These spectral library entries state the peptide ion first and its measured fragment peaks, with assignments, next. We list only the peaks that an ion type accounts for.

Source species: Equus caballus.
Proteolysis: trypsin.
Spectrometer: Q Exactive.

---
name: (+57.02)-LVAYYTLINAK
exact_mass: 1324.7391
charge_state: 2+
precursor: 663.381
x: [129.103, 130.087, 136.076, 143.119, 147.114, 171.113, 207.114, 215.140, 218.151, 235.109, 242.187, 265.119, 270.182, 315.168, 332.194, 341.220, 445.279, 499.222, 659.412, 822.473, 985.539, 1056.576]
rel: [118, 32, 222, 999, 70, 59, 37, 29, 36, 33, 549, 33, 170, 57, 109, 94, 96, 47, 41, 36, 31, 69]
ann: ["y1-H2O", "y1-NH3", "imm. Y", "a1", "y1", "b1", "internal-AY-CO", "internal-TL", "y2", "internal-AY", "a2", "internal-YT", "b2", "y3-NH3", "y3", "b3", "y4", "internal-AYYT", "y6", "y7", "y8", "y9"]
How sure: 90%

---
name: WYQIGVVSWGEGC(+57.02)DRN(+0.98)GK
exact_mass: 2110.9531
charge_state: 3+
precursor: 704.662
x: [101.072, 129.103, 136.076, 147.113, 159.092, 171.113, 204.135, 292.130, 322.156, 350.150, 807.341, 993.407, 1179.484, 1266.518, 1365.579]
rel: [244, 479, 656, 166, 999, 136, 317, 149, 351, 107, 122, 331, 101, 158, 108]
ann: ["imm. Q", "y1-H2O", "imm. Y", "y1", "imm. W", "internal-IG", "y2", "internal-YQ", "a2", "b2", "y7", "y9", "y10", "y11", "y12"]
How sure: 85%